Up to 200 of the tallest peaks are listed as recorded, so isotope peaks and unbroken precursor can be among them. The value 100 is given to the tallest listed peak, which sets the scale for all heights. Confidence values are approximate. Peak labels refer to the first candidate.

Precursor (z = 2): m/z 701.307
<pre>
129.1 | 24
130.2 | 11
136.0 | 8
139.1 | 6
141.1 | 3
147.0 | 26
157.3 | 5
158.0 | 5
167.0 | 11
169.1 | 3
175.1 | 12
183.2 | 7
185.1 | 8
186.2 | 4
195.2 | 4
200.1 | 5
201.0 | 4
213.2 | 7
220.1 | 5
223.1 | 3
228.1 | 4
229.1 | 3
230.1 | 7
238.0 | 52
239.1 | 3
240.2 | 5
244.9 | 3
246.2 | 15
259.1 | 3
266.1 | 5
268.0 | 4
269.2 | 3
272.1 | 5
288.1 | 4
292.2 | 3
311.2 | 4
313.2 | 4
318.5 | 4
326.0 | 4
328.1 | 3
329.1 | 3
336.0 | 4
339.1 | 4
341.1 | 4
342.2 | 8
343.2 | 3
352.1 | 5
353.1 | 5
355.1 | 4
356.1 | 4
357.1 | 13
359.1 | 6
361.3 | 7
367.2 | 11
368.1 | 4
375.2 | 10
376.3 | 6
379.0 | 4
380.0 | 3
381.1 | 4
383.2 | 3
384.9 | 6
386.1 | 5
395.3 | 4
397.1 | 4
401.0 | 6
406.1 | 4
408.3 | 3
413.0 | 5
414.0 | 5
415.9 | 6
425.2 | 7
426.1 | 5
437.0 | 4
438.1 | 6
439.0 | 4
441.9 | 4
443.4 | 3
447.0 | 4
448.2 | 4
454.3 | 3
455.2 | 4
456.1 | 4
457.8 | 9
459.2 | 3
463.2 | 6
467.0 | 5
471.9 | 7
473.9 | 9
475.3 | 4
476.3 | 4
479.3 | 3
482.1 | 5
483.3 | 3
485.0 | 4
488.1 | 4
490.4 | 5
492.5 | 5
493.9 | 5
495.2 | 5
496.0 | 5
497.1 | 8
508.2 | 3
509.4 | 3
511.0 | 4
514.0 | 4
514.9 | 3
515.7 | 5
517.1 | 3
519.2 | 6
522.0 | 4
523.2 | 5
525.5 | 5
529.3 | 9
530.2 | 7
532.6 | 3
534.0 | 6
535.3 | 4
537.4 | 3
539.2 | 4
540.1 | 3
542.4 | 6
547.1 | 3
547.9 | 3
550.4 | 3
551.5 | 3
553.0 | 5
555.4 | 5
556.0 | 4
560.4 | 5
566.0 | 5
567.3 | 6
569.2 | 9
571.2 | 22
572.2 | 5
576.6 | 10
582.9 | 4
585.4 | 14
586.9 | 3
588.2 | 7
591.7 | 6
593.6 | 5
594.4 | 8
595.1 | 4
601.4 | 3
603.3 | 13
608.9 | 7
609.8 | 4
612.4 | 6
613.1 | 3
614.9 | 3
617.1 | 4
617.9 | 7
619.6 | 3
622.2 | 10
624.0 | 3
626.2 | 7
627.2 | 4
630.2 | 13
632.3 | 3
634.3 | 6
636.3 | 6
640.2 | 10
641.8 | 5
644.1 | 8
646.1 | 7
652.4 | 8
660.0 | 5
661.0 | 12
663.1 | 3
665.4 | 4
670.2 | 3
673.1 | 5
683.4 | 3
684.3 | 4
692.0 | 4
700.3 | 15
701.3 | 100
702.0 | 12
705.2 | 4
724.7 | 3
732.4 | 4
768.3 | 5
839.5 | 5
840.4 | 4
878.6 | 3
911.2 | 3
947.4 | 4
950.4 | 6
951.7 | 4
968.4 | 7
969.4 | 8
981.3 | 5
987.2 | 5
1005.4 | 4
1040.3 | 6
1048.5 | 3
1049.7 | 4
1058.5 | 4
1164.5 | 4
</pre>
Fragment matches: 129.1 -> y1-H2O, 147.0 -> y1, 167.0 -> b2-H3PO4, 238.0 -> b3-H3PO4, 246.2 -> y2, 336.0 -> b3, 367.2 -> b4-H3PO4 or b7-H3PO4²⁺, 375.2 -> y3, 438.1 -> b5-H3PO4, 447.0 -> b4-H2O, 508.2 -> a5, 569.2 -> y10²⁺ or y11-H3PO4²⁺, 571.2 -> y5, 572.2 -> y5 isotope, 640.2 -> y6-H3PO4, 652.4 -> prec-H3PO4²⁺, 839.5 -> y8-H3PO4, 968.4 -> y9-H3PO4, 1048.5 -> y9-H2O, 1058.5 -> b10-H3PO4
Sequence: S(ph)PAEAKS(ph)PVEVK
Match probability: 99%
Modifications: phosphorylation on S1 and phosphorylation on S7 | Theoretical neutral mass: 1400.5990 Da | Intensity explained: 19% | Taxon: Rattus norvegicus | Stretches of unproven order: S1-A3, E4-S7, P8-V9

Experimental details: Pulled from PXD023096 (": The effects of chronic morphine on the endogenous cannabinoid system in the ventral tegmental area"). Organism(s): Rattus norvegicus. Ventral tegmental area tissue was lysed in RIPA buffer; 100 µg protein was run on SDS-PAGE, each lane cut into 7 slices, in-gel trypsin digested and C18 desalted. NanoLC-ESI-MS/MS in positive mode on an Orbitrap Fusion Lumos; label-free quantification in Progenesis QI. The sample: strain: Sprague Dawley; material: ventral tegmental area tissue; extract: RIPA lysate, SDS-PAGE in-gel trypsin digest. Run on Orbitrap Fusion Lumos. Fragment m/z values are accurate only to about 0.5.